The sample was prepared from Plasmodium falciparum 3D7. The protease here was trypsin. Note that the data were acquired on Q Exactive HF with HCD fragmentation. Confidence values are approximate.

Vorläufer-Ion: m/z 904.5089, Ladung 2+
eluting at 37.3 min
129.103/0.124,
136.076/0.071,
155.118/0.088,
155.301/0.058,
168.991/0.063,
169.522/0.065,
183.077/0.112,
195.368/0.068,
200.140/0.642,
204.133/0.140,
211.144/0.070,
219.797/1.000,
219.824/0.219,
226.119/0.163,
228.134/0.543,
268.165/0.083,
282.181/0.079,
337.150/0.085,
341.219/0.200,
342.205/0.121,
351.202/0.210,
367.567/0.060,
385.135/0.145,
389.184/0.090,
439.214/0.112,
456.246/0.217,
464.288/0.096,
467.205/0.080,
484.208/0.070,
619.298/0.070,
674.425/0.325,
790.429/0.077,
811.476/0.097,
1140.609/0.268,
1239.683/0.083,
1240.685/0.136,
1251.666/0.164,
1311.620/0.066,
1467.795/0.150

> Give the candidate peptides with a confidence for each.
NLIDLVSQNHPLLFGK, 99%

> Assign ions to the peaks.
[(200.140, "a2"), (228.134, "b2"), (674.425, "y6"), (1140.609, "y10"), (456.246, "b4"), (351.202, "y3"), (341.219, "b3"), (1467.795, "y13"), (204.133, "y2"), (129.103, "y1-H2O"), (342.205, "LID internal"), (439.214, "b4-NH3"), (811.476, "y7"), (464.288, "y4"), (1239.683, "y11"), (211.144, "PL internal")]

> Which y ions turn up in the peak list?
y2, y3, y4, y6, y7, y10, y11 and y13.

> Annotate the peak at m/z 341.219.
The ion observed at m/z 341.219 is b3. It represents the first 3 residues (NLI), charge 1+.

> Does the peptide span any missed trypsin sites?
No, none.